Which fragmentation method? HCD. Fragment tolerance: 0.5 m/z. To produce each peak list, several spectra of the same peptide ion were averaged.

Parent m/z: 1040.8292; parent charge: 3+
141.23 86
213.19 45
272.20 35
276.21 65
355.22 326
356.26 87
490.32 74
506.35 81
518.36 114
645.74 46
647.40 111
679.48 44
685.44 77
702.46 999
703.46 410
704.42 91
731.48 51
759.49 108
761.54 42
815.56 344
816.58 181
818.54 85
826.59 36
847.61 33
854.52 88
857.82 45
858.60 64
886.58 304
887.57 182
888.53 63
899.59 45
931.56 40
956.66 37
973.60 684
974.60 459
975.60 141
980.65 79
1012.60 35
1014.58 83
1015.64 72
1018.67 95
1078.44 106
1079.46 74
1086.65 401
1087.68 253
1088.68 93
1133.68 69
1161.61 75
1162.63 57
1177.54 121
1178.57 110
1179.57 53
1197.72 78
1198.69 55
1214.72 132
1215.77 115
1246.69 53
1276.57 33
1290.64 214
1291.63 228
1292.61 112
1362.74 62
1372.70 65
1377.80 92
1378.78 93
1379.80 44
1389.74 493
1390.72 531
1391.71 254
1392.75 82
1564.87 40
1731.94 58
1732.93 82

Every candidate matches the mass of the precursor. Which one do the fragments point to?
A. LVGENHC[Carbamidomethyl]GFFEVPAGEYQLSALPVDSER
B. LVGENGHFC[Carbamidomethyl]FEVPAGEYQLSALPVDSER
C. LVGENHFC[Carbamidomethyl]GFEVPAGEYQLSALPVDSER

Answer: B, LVGENGHFC[Carbamidomethyl]FEVPAGEYQLSALPVDSER. Match counts for b and y ions: 16 for A, 19 for B and 17 for C.

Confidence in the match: confident
Peak identities:
y4: 506.35
y6: 702.46
y7: 815.56
y8: 886.58
y9: 973.60
y10: 1086.65
y11: 1214.72
y12: 1377.80
y16: 1731.94
y18²⁺: 980.65
b2: 213.19
b8: 854.52
b9: 1014.58
b10: 1161.61
b11: 1290.64
b12: 1389.74
y6-NH3: 685.44
y9-NH3: 956.66
y11-NH3: 1197.72
b12-NH3: 1372.70
a7: 679.48
a8: 826.59
y6 13C: 703.46
y7 13C: 816.58
y8 13C: 887.57
y9 13C: 974.60
y10 13C: 1087.68
b10 13C: 1162.63
y11 13C: 1215.77
y12 13C: 1378.78
b12 13C: 1390.72